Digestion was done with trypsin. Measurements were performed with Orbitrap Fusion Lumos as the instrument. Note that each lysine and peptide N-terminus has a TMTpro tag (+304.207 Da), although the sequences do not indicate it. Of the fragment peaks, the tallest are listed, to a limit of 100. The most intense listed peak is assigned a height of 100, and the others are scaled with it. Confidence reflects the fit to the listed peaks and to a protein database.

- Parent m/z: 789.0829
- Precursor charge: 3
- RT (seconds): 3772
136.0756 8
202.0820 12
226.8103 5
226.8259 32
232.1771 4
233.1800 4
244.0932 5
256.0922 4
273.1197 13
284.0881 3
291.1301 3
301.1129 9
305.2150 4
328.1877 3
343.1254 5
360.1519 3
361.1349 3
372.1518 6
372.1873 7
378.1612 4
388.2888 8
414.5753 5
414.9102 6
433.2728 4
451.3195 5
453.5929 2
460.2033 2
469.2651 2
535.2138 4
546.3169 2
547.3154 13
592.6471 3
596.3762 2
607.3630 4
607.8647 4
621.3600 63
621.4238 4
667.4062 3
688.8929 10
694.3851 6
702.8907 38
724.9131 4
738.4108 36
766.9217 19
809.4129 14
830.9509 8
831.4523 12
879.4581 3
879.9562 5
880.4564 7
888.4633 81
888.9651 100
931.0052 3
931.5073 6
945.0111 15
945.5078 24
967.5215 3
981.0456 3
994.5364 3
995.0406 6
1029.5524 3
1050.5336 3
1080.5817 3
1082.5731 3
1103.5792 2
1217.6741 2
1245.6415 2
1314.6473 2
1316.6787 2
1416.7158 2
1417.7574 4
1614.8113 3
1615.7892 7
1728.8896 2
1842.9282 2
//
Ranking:
* GANFDKYAGQDIVSNAS (prob. 0.99)
Modifications: only the fixed ones; Elemental formula: C91[13C]14H163N23[15N]4O34; Bond coverage: 13 of 16; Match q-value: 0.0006; Precursor neutral mass: 2364.227 Da
Peak labels:
888.9651 b11^2 M+1
888.4633 b11^2
621.3600 b6^2
702.8907 b7^2
738.4108 b8^2
945.5078 b12^2 M+1
766.9217 b9^2
945.0111 b12^2
809.4129 b5
547.3154 b3
273.1197 y3-H2O
831.4523 b10^2 M+1
202.0820 internal-SN
301.1129 internal-GQD
830.9509 b10^2
136.0756 immonium Y
880.4564 b11-NH3^2 M+1
372.1873 internal-VSNA
995.0406 b13^2 M+1
372.1518 internal-AGQD
694.3851 b4
244.0932 internal-QD
879.9562 b11-NH3^2
433.2728 b2
378.1612 y4
305.2150 tag ion
667.4062 internal-KYA
291.1301 y3
1029.5524 b14-NH3^2
361.1349 y4-NH3
360.1519 y4-H2O
994.5364 b13^2
879.4581 b11-H2O^2
328.1877 internal-DIV
460.2033 y5-NH3
596.3762 internal-KY